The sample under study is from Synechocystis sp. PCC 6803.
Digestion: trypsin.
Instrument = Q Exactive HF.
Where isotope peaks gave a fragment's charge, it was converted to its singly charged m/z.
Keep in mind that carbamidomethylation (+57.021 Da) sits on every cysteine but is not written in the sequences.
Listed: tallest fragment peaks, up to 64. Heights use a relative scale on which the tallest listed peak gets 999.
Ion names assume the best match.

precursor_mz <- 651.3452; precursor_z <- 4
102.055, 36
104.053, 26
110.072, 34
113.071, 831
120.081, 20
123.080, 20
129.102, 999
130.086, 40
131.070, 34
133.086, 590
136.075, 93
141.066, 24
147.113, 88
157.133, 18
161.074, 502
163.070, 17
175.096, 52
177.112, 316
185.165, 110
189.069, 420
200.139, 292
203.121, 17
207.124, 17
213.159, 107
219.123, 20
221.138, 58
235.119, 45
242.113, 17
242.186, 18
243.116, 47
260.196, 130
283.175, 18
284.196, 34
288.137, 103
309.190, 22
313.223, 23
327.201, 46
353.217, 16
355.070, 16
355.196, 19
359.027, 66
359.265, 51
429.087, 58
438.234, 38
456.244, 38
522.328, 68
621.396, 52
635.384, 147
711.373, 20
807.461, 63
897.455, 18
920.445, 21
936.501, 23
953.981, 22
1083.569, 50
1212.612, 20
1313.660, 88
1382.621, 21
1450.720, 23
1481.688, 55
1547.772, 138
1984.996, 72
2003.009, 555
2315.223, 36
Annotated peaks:
| m/z | ion |
|---|---|
| 147.113 | y1 +K |
| 260.196 | y2 +L |
| 359.265 | y3 +V |
| 522.328 | y4 +Y |
| 621.396 | y5 +V |
| 807.461 | y7 +GE |
| 936.501 | y8 +E |
| 1083.569 | y9 +F |
| 1212.612 | y10 +E |
| 1313.660 | y11 +T |
| 1450.720 | y12 +H |
| 1547.772 | y13 +P |
| 2003.009 | y18 |
| 2315.223 | y21 +LAK |
| 189.069 | b2 +GM |
| 288.137 | b3 +V |
| 129.102 | y1-H2O |
| 130.086 | y1-NH3 |
| 242.186 | y2-H2O |
| 1984.996 | y18-H2O |
| 161.074 | a2 |
| 242.113 | internal PGS |
| 283.175 | internal KPG |
| 284.196 | internal VLA |
| 313.223 | internal LAK |
| 355.196 | internal PGSI |
| 456.244 | internal PGSIT |
| 102.055 | E immonium |
| 104.053 | M immonium |
| 110.072 | H immonium |
| 120.081 | F immonium |
| 136.075 | Y immonium |
Call: GMVLAKPGSITPHTEFEGEVYVLK
Estimated confidence: firm, 99%
Modifications: none
Elemental formula: C119H188N28O35S
Matched intensity: 55%
Bonds covered: 15 of 23
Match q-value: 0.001
Protein match: Elongation factor Tu (tuf, P74227)
Residues: 290-313
Taxon: Synechocystis sp.
Neutral mass: 2601.352 Da
Stretches of unproven order: G1-M2, L4-K6, P7-T11, G18-E19